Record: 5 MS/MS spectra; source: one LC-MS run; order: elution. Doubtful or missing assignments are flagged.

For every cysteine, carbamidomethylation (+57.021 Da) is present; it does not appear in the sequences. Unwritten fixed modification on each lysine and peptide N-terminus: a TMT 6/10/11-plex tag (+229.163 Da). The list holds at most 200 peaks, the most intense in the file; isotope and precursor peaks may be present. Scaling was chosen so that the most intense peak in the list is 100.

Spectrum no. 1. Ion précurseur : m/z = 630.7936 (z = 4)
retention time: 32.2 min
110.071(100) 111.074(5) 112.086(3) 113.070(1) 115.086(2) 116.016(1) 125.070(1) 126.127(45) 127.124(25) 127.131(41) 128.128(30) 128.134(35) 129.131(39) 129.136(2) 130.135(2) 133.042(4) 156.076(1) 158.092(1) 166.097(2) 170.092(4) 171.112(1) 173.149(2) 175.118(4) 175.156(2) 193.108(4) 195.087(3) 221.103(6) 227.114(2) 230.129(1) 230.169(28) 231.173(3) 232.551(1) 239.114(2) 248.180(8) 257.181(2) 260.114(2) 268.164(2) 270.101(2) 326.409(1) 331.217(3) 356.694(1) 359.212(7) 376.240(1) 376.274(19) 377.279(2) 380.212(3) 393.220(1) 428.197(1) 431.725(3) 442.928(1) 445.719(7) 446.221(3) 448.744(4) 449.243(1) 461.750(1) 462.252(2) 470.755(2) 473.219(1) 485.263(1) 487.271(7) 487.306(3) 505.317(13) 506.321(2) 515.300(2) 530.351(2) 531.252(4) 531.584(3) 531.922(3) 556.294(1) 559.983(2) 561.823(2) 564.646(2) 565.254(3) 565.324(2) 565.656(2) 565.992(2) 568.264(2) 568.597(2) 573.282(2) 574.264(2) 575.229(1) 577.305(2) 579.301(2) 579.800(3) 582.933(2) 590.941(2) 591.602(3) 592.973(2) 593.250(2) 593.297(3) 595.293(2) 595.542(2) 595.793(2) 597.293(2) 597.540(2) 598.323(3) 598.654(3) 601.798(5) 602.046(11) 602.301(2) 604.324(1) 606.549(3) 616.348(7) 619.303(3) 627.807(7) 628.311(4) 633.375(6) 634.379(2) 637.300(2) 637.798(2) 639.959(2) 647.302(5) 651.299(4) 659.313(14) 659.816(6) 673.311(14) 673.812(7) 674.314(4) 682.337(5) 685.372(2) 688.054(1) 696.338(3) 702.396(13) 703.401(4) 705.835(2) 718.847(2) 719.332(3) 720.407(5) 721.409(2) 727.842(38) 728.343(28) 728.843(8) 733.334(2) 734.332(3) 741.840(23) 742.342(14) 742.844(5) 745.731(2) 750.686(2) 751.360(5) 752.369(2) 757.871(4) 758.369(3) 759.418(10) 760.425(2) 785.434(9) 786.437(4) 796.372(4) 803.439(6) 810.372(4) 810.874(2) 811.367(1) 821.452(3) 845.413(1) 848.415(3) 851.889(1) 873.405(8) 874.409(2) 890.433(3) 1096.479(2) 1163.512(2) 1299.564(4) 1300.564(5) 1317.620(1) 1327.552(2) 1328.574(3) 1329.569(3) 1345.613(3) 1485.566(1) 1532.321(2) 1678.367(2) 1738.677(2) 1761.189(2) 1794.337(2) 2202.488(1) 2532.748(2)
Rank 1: EQCSRPPTCHHT(ph)SQEK (0.50) / EQCSRPPTCHHTS(ph)QEK (0.45)
Too few site-determining ions to place the modification firmly.
Annotated peaks under the best match: [(110.071, "immonium H"), (111.074, "immonium H+i"), (112.086, "immonium R-NH3"), (126.127, "reporter"), (127.124, "reporter"), (127.131, "reporter"), (128.128, "reporter"), (128.134, "reporter"), (129.131, "reporter"), (129.136, "reporter"), (130.135, "reporter"), (133.042, "immonium C(cam)"), (230.169, "whole tag"), (231.173, "whole tag+i"), (331.217, "a1"), (359.212, "b1"), (376.274, "y1"), (377.279, "y1+i"), (445.719, "b5^2"), (446.221, "b5^2+i"), (470.755, "y6-H3PO4^2"), (487.271, "b2"), (487.306, "y2-H2O"), (505.317, "y2"), (506.321, "y2+i"), (593.250, "internal PPTCH"), (593.297, "b8^2"), (616.348, "y3-NH3"), (619.303, "a3"), (633.375, "y3"), (634.379, "y3+i"), (647.302, "b3"), (673.311, "b9^2"), (673.812, "b9^2+i"), (674.314, "b9^2+2i"), (702.396, "y4-H2O"), (703.401, "y4-H2O+i"), (720.407, "y4"), (721.409, "y4+i"), (733.334, "b10-NH3^2"), (734.332, "b4"), (741.840, "b10^2"), (742.342, "b10^2+i"), (742.844, "b10^2+2i"), (803.439, "y5-H3PO4"), (810.372, "b11^2"), (810.874, "b11^2+i"), (851.889, "b12-H3PO4^2"), (873.405, "b5-NH3"), (874.409, "b5-NH3+i"), (890.433, "b5"), (1317.620, "a9"), (1345.613, "b9")]

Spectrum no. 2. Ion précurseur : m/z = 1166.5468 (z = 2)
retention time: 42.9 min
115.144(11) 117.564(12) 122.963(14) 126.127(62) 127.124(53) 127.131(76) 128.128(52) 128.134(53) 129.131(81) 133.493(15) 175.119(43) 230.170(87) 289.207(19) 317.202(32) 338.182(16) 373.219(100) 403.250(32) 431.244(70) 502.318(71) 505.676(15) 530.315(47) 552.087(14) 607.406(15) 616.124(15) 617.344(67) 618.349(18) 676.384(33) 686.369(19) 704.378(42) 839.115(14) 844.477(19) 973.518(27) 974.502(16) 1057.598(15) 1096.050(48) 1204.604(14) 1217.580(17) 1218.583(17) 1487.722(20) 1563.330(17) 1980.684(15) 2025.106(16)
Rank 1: SNVSSPATPTASSSSSTT(ph)PTR (0.35) / SNVSSPATPTAS(ph)SSSSTTPTR (0.10) / SNVSSPATPTASS(ph)SSSTTPTR (0.10) / SNVSSPATPTASSSS(ph)STTPTR (0.10) / something else (0.35)
Too few site-determining ions to place the modification firmly.
Annotated peaks under the best match: [(126.127, "reporter"), (127.124, "reporter"), (127.131, "reporter"), (128.128, "reporter"), (128.134, "reporter"), (129.131, "reporter"), (175.119, "y1"), (230.170, "whole tag"), (289.207, "a1"), (317.202, "b1"), (373.219, "y3"), (403.250, "a2"), (431.244, "b2"), (502.318, "a3"), (530.315, "b3"), (617.344, "b4"), (618.349, "b4+i"), (676.384, "a5"), (686.369, "b5-H2O"), (704.378, "b5"), (973.518, "b8")]

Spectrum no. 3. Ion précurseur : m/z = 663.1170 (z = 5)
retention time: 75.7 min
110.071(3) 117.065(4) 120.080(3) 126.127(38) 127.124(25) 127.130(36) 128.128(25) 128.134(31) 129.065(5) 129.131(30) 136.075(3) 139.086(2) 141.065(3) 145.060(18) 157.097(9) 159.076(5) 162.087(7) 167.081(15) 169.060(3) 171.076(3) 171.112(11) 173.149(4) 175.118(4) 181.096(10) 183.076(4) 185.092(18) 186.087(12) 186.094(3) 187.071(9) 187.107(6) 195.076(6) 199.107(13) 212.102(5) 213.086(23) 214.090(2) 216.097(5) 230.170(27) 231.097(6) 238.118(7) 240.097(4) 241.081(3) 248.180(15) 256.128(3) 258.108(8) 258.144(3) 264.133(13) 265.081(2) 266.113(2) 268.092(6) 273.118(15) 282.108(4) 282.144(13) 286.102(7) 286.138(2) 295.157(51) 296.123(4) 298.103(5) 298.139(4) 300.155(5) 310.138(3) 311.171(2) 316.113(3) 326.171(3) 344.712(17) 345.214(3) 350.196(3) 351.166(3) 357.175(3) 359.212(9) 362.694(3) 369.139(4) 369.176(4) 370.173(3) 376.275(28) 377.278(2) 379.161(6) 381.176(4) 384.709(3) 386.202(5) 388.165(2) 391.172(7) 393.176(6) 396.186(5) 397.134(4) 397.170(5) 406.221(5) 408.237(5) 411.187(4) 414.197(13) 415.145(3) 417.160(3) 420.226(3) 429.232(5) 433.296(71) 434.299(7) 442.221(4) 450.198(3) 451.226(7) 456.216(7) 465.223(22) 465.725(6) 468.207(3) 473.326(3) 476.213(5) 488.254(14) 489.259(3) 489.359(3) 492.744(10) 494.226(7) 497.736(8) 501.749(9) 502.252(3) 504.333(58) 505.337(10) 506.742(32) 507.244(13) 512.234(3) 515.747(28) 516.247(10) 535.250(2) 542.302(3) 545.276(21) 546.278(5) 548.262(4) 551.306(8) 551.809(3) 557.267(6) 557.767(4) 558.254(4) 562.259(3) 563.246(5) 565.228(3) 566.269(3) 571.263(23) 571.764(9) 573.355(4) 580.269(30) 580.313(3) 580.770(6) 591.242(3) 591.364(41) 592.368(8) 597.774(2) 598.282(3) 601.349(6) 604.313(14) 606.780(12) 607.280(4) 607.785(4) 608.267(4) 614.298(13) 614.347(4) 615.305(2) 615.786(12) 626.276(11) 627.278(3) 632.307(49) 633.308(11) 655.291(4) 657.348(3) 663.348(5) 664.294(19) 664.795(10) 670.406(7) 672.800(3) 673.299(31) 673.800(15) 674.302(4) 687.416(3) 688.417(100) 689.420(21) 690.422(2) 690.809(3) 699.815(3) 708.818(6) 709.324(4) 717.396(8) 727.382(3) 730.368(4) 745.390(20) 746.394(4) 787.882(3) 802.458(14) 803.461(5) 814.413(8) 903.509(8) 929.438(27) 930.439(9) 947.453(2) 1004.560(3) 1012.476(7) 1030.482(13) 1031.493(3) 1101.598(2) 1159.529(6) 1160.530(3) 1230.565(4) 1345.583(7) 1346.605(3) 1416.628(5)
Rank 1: EEGSLS(ph)DTEADAVSGQLPDPTTNPSAGK (0.95)
Modifications: phosphorylation on S6; Formula: C129[13C]8H222N33[15N]2O57P; Calculated mass: 3310.5496 Da; Intensity explained: 63%; Bond coverage: 15 of 27
Annotated peaks: [(117.065, "internal GS-CO"), (126.127, "reporter"), (127.124, "reporter"), (127.130, "reporter"), (128.128, "reporter"), (128.134, "reporter"), (129.065, "internal AG"), (129.131, "reporter"), (141.065, "internal SA-H2O"), (145.060, "internal GS"), (157.097, "internal PS-CO"), (159.076, "internal SA"), (167.081, "internal PS-H2O"), (169.060, "internal EG-H2O"), (171.112, "internal AV"), (181.096, "internal PT-H2O"), (185.092, "internal PS"), (186.087, "internal GQ"), (186.094, "internal PS+i"), (187.071, "internal EG"), (187.107, "internal VS"), (199.107, "internal PT"), (212.102, "internal NP"), (213.086, "internal PD"), (214.090, "internal PD+i"), (216.097, "internal TN"), (230.170, "whole tag"), (231.097, "internal TE"), (238.118, "internal PSA-H2O"), (256.128, "internal PSA"), (258.108, "internal ADA"), (258.144, "internal GSL"), (273.118, "internal SGQ"), (282.144, "internal PTT-H2O"), (286.138, "internal DAV"), (298.103, "internal EAD-H2O"), (300.155, "internal PTT"), (310.138, "internal PDP"), (316.113, "internal EAD"), (326.171, "internal LPD"), (344.712, "y5^2"), (345.214, "y5^2+i"), (357.175, "internal ADAV"), (359.212, "b1"), (370.173, "internal NPSA"), (376.275, "y1"), (377.278, "y1+i"), (386.202, "internal SGQL"), (411.187, "internal PDPT"), (414.197, "internal PTTN"), (417.160, "internal DTEA"), (433.296, "y2"), (434.299, "y2+i"), (488.254, "b2"), (489.259, "b2+i"), (504.333, "y3"), (505.337, "y3+i"), (512.234, "internal PDPTT"), (542.302, "y9-H2O^2"), (545.276, "b3"), (546.278, "b3+i"), (551.306, "y9^2"), (551.809, "y9^2+i"), (573.355, "y4-H2O"), (591.364, "y4"), (592.368, "y4+i"), (598.282, "internal PTTNPS"), (604.313, "a4"), (614.298, "b4-H2O"), (615.305, "b4-H2O+i"), (626.276, "internal PDPTTN"), (627.278, "internal PDPTTN+i"), (632.307, "b4"), (633.308, "b4+i"), (657.348, "y11^2"), (670.406, "y5-H2O"), (688.417, "y5"), (689.420, "y5+i"), (690.422, "y5+2i"), (717.396, "a5"), (727.382, "b5-H2O"), (745.390, "b5"), (746.394, "b5+i"), (802.458, "y6"), (803.461, "y6+i"), (814.413, "b6-H3PO4"), (903.509, "y7"), (929.438, "b7-H3PO4"), (930.439, "b7-H3PO4+i"), (1004.560, "y8"), (1030.482, "b8-H3PO4"), (1031.493, "b8-H3PO4+i"), (1101.598, "y9"), (1159.529, "b9-H3PO4"), (1160.530, "b9-H3PO4+i"), (1230.565, "b10-H3PO4"), (1345.583, "b11-H3PO4"), (1416.628, "b12-H3PO4")]

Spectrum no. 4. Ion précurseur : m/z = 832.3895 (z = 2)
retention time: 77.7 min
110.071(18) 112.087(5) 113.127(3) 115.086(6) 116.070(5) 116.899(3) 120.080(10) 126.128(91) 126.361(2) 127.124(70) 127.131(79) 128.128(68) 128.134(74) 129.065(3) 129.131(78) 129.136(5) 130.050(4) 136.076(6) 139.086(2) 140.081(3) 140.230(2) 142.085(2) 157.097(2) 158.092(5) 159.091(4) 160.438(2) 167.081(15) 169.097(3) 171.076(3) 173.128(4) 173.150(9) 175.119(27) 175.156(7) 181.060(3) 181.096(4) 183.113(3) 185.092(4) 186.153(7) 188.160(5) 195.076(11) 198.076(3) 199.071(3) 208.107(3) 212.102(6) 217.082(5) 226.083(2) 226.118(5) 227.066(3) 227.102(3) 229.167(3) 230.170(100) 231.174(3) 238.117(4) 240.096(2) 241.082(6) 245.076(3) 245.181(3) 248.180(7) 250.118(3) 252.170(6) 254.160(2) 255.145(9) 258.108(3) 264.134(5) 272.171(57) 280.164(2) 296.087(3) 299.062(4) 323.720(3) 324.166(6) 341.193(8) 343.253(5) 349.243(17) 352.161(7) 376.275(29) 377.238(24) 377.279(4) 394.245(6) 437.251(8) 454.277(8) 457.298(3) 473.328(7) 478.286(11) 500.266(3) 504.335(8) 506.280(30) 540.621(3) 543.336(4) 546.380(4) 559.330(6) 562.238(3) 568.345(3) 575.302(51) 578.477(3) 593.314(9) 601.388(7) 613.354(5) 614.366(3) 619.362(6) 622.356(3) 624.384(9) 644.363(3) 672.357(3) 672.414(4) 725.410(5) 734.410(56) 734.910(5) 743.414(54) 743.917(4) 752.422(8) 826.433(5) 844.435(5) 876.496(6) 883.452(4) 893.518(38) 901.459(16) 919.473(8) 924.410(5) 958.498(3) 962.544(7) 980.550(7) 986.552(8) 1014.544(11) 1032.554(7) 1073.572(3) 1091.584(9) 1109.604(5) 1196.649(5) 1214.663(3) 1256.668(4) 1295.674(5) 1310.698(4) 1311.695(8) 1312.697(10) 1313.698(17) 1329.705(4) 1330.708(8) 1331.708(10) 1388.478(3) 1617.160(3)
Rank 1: FES(ph)PATGILS(ph)PR (0.99)
Modifications: phosphorylation on S3 and phosphorylation on S10; Formula: C65[13C]4H113N16[15N]O26P2; Calculated mass: 1662.7622 Da; Intensity explained: 58%; Bond coverage: 4 of 11
Annotated peaks: [(112.087, "immonium R-NH3"), (120.080, "immonium F"), (126.128, "reporter"), (127.124, "reporter"), (127.131, "reporter"), (128.128, "reporter"), (128.134, "reporter"), (129.131, "reporter"), (129.136, "reporter"), (158.092, "y1-NH3"), (175.119, "y1"), (230.170, "whole tag"), (231.174, "whole tag+i"), (254.160, "y2-H2O"), (255.145, "y2-NH3"), (272.171, "y2"), (341.193, "y3-H3PO4"), (349.243, "a1"), (377.238, "b1"), (454.277, "y4-H3PO4"), (478.286, "a2"), (506.280, "b2"), (575.302, "b3-H3PO4"), (624.384, "y6-H3PO4"), (672.357, "b4-H3PO4"), (844.435, "b6-H3PO4"), (893.518, "y9-H3PO4"), (901.459, "b7-H3PO4"), (924.410, "b6-H2O"), (1014.544, "b8-H3PO4")]

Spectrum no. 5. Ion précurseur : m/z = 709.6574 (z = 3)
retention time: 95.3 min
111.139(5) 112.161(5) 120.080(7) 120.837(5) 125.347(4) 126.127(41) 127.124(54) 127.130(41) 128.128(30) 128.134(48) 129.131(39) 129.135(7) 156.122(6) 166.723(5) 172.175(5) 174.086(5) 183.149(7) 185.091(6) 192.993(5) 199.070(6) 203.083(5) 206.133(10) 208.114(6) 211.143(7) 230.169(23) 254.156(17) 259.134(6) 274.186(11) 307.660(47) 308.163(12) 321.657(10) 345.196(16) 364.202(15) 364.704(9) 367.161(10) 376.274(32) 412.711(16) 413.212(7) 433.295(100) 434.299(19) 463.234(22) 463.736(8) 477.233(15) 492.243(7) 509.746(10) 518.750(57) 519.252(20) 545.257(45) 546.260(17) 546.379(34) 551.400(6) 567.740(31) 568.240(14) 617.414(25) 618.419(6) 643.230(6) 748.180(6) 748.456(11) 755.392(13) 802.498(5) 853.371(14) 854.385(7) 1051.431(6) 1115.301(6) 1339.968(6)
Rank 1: DMS(ph)PLS(ph)ETEMALGK (0.65) / DMS(ph)PLSET(ph)EMALGK (0.35)
Too few site-determining ions to place the modification firmly.
Annotated peaks under the best match: [(126.127, "reporter"), (127.124, "reporter"), (127.130, "reporter"), (128.128, "reporter"), (128.134, "reporter"), (129.131, "reporter"), (129.135, "reporter"), (183.149, "internal PL-CO"), (203.083, "internal MA"), (211.143, "internal PL"), (230.169, "whole tag"), (345.196, "b1"), (376.274, "y1"), (433.295, "y2"), (434.299, "y2+i"), (545.257, "b3-H3PO4"), (546.260, "b3-H3PO4+i"), (546.379, "y3"), (617.414, "y4"), (618.419, "y4+i"), (643.230, "b3"), (748.456, "y5"), (755.392, "b5-H3PO4"), (853.371, "b5"), (1051.431, "b7-H3PO4")]

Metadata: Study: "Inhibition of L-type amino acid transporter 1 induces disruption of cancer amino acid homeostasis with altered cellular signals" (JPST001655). Sampled organism(s): Homo sapiens. Experimental condition: material: biliary tract cancer cells; strain: KKU-100; time: 15 min; extract: Fe(III)-IMAC phosphopeptide enrichment. The protein sample was treated with trypsin for digestion. MS used: Q Exactive.